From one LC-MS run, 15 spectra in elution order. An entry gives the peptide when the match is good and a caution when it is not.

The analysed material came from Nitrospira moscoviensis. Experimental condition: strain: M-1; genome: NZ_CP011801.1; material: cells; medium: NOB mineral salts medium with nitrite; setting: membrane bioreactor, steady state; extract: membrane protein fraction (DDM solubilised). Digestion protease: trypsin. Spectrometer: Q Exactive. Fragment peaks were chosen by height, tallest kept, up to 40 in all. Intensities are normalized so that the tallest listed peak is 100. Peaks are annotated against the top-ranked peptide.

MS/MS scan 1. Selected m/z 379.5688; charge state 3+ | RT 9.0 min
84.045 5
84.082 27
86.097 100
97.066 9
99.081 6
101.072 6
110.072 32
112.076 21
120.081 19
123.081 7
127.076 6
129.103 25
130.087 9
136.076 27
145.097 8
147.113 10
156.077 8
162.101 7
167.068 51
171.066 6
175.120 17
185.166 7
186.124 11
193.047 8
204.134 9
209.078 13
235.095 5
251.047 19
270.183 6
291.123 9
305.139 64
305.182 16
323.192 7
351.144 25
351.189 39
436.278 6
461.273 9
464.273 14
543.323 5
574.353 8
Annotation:
  147.113 y1 +K
  204.134 y2 +G
  305.182 y3 +T
  461.273 y4 +K[+27.9949]
  574.353 y5 +L
  351.189 b3 +RGH
  464.273 b4 +L
  129.103 y1-H2O
  130.087 y1-NH3
  186.124 y2-H2O
  323.192 a3
  436.278 a4
  84.082 Imm-K-NH3
  86.097 Imm-L/I
  110.072 Imm-H
First choice: RGHLVLK[+27.9949]TGK
Est. probability: 90%
Other contenders: n/a
Calculated monoisotopic mass: 1135.6826 Da | Mass error: +1.8 ppm | Bonds covered: 7 of 9

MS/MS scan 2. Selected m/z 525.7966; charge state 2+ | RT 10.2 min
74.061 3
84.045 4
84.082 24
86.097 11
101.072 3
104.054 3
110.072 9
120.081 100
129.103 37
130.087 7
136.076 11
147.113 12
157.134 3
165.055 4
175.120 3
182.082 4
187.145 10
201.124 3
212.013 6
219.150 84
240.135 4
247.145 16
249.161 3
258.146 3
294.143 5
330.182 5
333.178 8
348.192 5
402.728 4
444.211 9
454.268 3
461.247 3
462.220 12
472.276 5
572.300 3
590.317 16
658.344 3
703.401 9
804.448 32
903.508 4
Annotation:
  147.113 y1 +K
  333.178 y3 +GE
  462.220 y4 +E
  590.317 y5 +K
  703.401 y6 +L
  804.448 y7 +T
  402.728 y7^2+
  903.508 y8 +V
  247.145 b2 +FV
  348.192 b3 +T
  129.103 y1-H2O
  130.087 y1-NH3
  258.146 y2-H2O
  444.211 y4-H2O
  572.300 y5-H2O
  330.182 b3-H2O
  219.150 a2
  201.124 VT internal
  472.276 TLKE internal
  74.061 Imm-T
  84.045 Imm-E-H2O
  84.082 Imm-K-NH3
  86.097 Imm-L/I
  120.081 Imm-F
First choice: FVTLKEGEK
Est. probability: 99%
Other contenders: n/a
Calculated monoisotopic mass: 1049.5757 Da | Mass error: +2.8 ppm | Bonds covered: 7 of 8

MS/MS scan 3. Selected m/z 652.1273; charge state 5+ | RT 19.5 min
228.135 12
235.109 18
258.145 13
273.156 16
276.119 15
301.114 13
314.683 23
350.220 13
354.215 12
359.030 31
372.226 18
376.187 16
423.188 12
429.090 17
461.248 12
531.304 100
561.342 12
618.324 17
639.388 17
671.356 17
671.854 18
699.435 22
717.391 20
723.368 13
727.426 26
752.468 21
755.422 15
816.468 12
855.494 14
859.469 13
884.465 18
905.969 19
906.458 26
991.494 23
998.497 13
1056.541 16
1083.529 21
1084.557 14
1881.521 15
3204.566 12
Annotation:
  461.248 y4
  859.469 y8
  671.356 y12^2+
  905.969 y16^2+
  998.497 y19^2+ +GGA
  531.304 b4
  314.683 b5^2+ +P
  727.426 b6 +V
  855.494 b7 +Q
  1056.541 b9-NH3
  1083.529 b20-H2O^2+
  699.435 a6
  228.135 VAG internal
  301.114 ADGG internal
  671.854 y12^2+ isotope
First choice: FRVQPVQM[+15.9949]AADGGAPEKDNRPDDIVAGQTR with an M+2 precursor
Est. probability: 90%
Other contenders: n/a
Calculated monoisotopic mass: 3253.5898 Da | Bonds covered: 9 of 29

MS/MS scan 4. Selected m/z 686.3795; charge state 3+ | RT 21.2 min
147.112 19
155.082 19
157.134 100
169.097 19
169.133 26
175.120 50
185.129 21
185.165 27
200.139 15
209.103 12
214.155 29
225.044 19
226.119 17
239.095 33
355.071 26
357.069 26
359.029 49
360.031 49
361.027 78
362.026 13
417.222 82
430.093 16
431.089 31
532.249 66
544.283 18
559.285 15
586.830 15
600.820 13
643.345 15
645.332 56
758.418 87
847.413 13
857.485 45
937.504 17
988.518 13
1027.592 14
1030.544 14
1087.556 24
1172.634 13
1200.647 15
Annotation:
  175.120 y1 +R
  417.222 y3 +QN
  532.249 y4 +D
  645.332 y5 +I
  758.418 y6 +L
  857.485 y7 +V
  1027.592 y9 +GI
  185.129 b2 +AI
  1030.544 b8
  1087.556 b9 +G
  544.283 b9^2+
  1200.647 b10 +I
  600.820 b10^2+
  157.134 a2
First choice: AIYK[+57.0215]RPEDGIVLIDQNR
Est. probability: 45%
Other contenders: AIYKRPED[+57.0215]GIVLIDQNR, 15%; AIYKRPE[+57.0215]DGIVLIDQNR, 10%

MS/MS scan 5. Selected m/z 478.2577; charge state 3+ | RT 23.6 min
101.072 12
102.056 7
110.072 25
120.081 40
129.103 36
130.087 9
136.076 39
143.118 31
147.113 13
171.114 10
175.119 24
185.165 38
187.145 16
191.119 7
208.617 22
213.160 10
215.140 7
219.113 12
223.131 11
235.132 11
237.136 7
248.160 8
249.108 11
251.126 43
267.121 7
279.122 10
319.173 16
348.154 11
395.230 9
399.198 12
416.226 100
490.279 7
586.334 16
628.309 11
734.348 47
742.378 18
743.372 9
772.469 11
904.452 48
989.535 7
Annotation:
  175.119 y1 +R
  319.173 y3 +GS
  416.226 y4 +P
  208.617 y4^2+
  586.334 y6 +GI
  490.279 b3 +[+57.0215]-RYL
  734.348 b5 +ED
  904.452 b7 +LG
  399.198 y4-NH3
  143.118 LG-CO internal
  171.114 LG internal
  102.056 Imm-E
  136.076 Imm-Y
First choice: [+57.0215]-RYLEDLGIPGSR
Est. probability: 50%
Other contenders: RYLED[+57.0215]LGIPGSR, 5%

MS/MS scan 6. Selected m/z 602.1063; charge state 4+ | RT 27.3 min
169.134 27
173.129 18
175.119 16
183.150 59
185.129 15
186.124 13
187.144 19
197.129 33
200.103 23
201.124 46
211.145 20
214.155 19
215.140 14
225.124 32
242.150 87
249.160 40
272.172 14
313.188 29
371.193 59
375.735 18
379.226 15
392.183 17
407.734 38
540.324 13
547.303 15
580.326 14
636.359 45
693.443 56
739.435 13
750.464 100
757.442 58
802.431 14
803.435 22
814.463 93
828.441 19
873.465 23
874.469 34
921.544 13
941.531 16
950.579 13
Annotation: none
First choice: no peptide assigned

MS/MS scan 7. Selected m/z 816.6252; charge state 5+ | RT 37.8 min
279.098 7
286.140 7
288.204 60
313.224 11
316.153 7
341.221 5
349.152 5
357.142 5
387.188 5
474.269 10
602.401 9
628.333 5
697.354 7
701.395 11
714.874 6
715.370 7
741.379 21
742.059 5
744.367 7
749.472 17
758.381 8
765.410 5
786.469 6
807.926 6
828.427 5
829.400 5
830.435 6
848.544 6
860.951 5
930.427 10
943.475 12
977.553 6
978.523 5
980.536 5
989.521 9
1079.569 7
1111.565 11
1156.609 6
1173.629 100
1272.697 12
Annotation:
  288.204 y2 +LR
  474.269 y4 +AD
  701.395 y6 +NL
  830.435 y7 +E
  1173.629 y10 +PVF
  1272.697 y11 +V
  341.221 b4
  628.333 b7 +DTA
  715.370 b8 +S
  943.475 b10 +ID
  1156.609 y10-NH3
  697.354 b8-H2O
  313.224 a4
  279.098 DY internal
  286.140 GID internal
  316.153 SID internal
  349.152 YGQ internal
  387.188 GIDT internal
First choice: AVGIDTASIDYGQSTGFEAHVVLLSHHVPVFENLADLR with an M+1 precursor
Est. probability: 90%
Other contenders: n/a
Calculated monoisotopic mass: 4077.0596 Da | Bonds covered: 10 of 37

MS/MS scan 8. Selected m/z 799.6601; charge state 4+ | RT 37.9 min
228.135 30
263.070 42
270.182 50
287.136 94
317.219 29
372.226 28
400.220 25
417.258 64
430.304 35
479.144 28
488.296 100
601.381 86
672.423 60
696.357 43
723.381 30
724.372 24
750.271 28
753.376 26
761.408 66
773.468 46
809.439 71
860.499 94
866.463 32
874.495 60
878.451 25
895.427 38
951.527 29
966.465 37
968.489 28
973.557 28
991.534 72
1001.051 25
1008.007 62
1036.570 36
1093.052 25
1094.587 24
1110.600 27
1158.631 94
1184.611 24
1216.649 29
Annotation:
  417.258 y4
  488.296 y5 +A
  601.381 y6 +I
  672.423 y7 +A
  773.468 y8 +T
  860.499 y9 +S
  991.534 y10 +M
  951.527 y19^2+
  1001.051 y20^2+ +V
  1036.570 y21^2+ +A
  1158.631 y23^2+ +PF
  287.136 b3 +TAN
  400.220 b4 +I
  372.226 a4
  228.135 NI internal
  263.070 M[+15.9949]D internal
  479.144 M[+15.9949]DTD internal
First choice: TANIM[+15.9949]DTDPFAVLDREGVGALMSTAIAGGRK with an M+2 precursor
Est. probability: 90%
Other contenders: n/a
Calculated monoisotopic mass: 3192.5907 Da | Bonds covered: 13 of 30

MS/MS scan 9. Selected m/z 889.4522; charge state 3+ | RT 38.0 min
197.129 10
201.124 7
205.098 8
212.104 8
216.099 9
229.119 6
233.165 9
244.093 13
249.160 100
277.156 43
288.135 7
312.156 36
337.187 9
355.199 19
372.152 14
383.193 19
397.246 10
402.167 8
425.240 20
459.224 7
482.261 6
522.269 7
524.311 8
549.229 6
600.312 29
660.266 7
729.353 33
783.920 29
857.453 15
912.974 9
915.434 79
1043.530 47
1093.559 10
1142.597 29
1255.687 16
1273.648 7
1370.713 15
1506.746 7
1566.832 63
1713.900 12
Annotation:
  600.312 y6
  729.353 y7 +E
  915.434 y8 +W
  1043.530 y9 +K
  522.269 y9^2+
  1142.597 y10 +V
  1255.687 y11 +I
  1370.713 y12 +D
  1566.832 y14 +PV
  783.920 y14^2+
  1713.900 y15 +F
  857.453 y15^2+
  1093.559 y19^2+
  277.156 b2 +YL
  912.974 y16-NH3^2+
  249.160 a2
  197.129 PV internal
  201.124 SI internal
  205.098 FG internal
  216.099 TN internal
  229.119 DI internal
  244.093 NE internal
  312.156 PVD internal
  372.152 NEQ internal
  425.240 PVDI internal
  459.224 FPVD internal
  524.311 PVDIV internal
First choice: YLFGTNEQFPVDIVKWEAD[-18.0106]GSIR
Est. probability: 75%
Other contenders: YLFGTNEQFPVDIVKWEADGS[-18.0106]IR, 10%

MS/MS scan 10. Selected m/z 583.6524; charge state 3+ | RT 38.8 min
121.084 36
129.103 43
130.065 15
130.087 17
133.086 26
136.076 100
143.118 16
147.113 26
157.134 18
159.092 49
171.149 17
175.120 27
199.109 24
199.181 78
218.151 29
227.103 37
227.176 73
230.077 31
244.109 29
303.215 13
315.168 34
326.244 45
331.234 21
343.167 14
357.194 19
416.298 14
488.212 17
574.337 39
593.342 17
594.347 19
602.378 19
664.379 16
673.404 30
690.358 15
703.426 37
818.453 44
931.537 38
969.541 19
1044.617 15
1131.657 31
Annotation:
  147.113 y1 +K
  303.215 y2 +R
  416.298 y3 +I
  602.378 y4 +W
  703.426 y5 +T
  818.453 y6 +D
  931.537 y7 +L
  1044.617 y8 +L
  1131.657 y9 +S
  129.103 y1-H2O
  130.087 y1-NH3
  230.077 N[+0.9840]GG internal
  159.092 Imm-W
First choice: FN[+0.9840]GGIQSLLDTWIRK
Est. probability: 95%
Other contenders: n/a
Calculated monoisotopic mass: 1747.9257 Da | Mass error: +5.5 ppm | Bonds covered: 9 of 14

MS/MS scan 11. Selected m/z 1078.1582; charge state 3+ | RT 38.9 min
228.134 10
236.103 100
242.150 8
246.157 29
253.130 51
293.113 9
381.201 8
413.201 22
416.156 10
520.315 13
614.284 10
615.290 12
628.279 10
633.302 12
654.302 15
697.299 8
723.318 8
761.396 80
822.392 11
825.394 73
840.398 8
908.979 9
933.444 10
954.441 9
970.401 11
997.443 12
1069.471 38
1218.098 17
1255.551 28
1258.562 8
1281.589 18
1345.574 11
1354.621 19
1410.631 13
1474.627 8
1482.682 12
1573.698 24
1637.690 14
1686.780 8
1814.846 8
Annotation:
  825.394 y6
  413.201 y6^2+
  997.443 y8 +GD
  1258.562 y10 +NF
  1345.574 y11 +S
  1474.627 y12 +E
  1637.690 y13 +Y
  253.130 b2 +VH[+15.9949]
  654.302 b5 +SQW
  840.398 b7 +SV
  954.441 b8 +N
  1069.471 b9 +D
  1255.551 b10 +W
  628.279 b10^2+
  1354.621 b11 +V
  1482.682 b12 +Q
  761.396 y6-CH4SO
  381.201 y6-CH4SO^2+
  933.444 y8-CH4SO
  1281.589 y11-CH4SO
  1410.631 y12-CH4SO
  1573.698 y13-CH4SO
  1686.780 y14-CH4SO
  1814.846 y15-CH4SO
  723.318 b6-H2O
  822.392 b7-H2O
  228.134 VQ internal
  242.150 QI internal
  293.113 YE internal
  416.156 NDW internal
First choice: VH[+15.9949]SQWSVNDWVQIYESNFGDPYRM[+15.9949]DK
Est. probability: 75%
Other contenders: n/a

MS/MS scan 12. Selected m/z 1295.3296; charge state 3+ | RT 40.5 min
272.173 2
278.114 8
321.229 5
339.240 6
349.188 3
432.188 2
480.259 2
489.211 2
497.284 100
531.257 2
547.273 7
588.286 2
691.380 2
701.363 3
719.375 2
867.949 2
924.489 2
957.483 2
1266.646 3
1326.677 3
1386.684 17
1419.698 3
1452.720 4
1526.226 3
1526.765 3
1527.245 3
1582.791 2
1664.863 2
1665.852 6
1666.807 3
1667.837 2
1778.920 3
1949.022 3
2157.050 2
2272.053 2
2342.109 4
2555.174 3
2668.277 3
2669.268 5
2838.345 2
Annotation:
  272.173 y2 +PR
  497.284 y5 +PGA
  957.483 y9
  1386.684 y13
  1326.677 y24^2+
  1419.698 y26^2+ +AD
  1582.791 y29^2+ +LNV
  1667.837 y31^2+ +GI
  278.114 b3 +GYG
  719.375 b8
  480.259 y5-NH3
  531.257 b6-H2O
  701.363 b8-H2O
  691.380 a8
First choice: GYGVTAGILNVADVTYNSLAVRFDPFNAPTFDPGAPR with an M+1 precursor
Est. probability: 90%
Other contenders: n/a
Calculated monoisotopic mass: 3881.9377 Da | Bonds covered: 9 of 36

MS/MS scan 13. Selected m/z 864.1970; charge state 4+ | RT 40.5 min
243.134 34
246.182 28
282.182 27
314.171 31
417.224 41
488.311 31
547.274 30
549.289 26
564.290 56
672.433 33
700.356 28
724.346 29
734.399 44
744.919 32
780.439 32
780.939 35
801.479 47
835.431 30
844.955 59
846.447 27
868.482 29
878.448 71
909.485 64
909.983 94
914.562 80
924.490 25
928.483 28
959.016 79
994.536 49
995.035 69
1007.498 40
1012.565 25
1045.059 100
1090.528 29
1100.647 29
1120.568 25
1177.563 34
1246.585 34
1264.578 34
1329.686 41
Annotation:
  417.224 y4
  564.290 y5 +F
  734.399 y7 +GL
  878.448 y9 +GS
  1007.498 y10 +E
  1120.568 y11 +L
  744.919 y14^2+ +IRV
  780.439 y15^2+ +A
  844.955 y16^2+ +E
  909.485 y17^2+ +E
  959.016 y18^2+ +V
  994.536 y19^2+ +A
  1045.059 y20^2+ +T
  1090.528 b10
  1177.563 b11 +S
  1264.578 b12 +S
  1246.585 b12-H2O
  724.346 b14-NH3^2+
  243.134 LE internal
  314.171 EAI internal
  780.939 y15^2+ isotope
  909.983 y17^2+ isotope
  995.035 y19^2+ isotope
First choice: AGYDLLDRDASSVTAVEEAIRVLEGSGLFNAGR with an M+2 precursor
Est. probability: 99%
Other contenders: n/a
Calculated monoisotopic mass: 3450.7379 Da | Bonds covered: 16 of 32

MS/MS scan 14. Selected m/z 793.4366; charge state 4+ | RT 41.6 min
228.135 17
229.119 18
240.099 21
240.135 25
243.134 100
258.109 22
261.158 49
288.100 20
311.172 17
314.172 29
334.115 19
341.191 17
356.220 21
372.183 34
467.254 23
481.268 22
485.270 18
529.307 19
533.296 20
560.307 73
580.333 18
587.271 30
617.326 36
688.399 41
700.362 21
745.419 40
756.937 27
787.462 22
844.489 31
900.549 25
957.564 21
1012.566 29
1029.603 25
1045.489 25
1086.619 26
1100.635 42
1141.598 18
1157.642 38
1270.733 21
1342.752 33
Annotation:
  261.158 y2 +NK
  560.307 y5 +GLE
  745.419 y6 +K[+57.0215]
  844.489 y7 +V
  957.564 y8 +L
  1086.619 y9 +E
  1157.642 y10 +A
  1270.733 y11 +L
  756.937 y13^2+ +LE
  587.271 b5
  700.362 b6 +L
  1012.566 b9 +IKA
  372.183 y3-H2O
  485.270 y4-H2O
  311.172 b3-H2O
  240.099 QE-H2O internal
  243.134 EL internal
  258.109 QE internal
  314.172 AIE internal
  356.220 ELI internal
First choice: LSQEELIKAIESMSVLELAELVK[+57.0215]GLENK
Est. probability: 20%
Other contenders: LSQEELIKAIESMSVLELAE[+57.0215]LVKGLENK, 10%; LSQEELIKAIESMSVLELAELVKGLE[+57.0215]NK, 5%

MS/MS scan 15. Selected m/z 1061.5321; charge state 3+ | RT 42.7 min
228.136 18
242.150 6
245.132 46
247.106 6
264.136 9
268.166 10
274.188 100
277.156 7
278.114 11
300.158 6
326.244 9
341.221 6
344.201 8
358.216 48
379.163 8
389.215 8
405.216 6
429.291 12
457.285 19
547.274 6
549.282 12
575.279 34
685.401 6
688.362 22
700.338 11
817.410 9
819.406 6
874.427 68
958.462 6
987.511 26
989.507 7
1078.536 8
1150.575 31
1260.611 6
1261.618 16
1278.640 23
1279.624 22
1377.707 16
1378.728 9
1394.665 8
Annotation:
  274.188 y2 +VR
  389.215 y3 +D
  575.279 y5 +GE
  688.362 y6 +L
  817.410 y7 +E
  874.427 y8 +G
  987.511 y9 +L
  1150.575 y10 +Y
  1278.640 y11 +Q
  1377.707 y12 +V
  245.132 b2 +ML
  358.216 b3 +L
  457.285 b4 +V
  685.401 b6 +ID
  1261.618 y11-NH3
  1394.665 b12-H2O
  429.291 a4
  228.136 NL internal
  277.156 YL internal
  278.114 NY internal
  300.158 LGE internal
  326.244 LLV internal
  341.221 LVQ internal
  379.163 TYN internal
  405.216 QYL internal
First choice: MLLVIDNYDSFTYNLVQYLGELGEDVR with an M+3 precursor
Est. probability: 95%
Other contenders: n/a
Calculated monoisotopic mass: 3178.5533 Da | Bonds covered: 14 of 26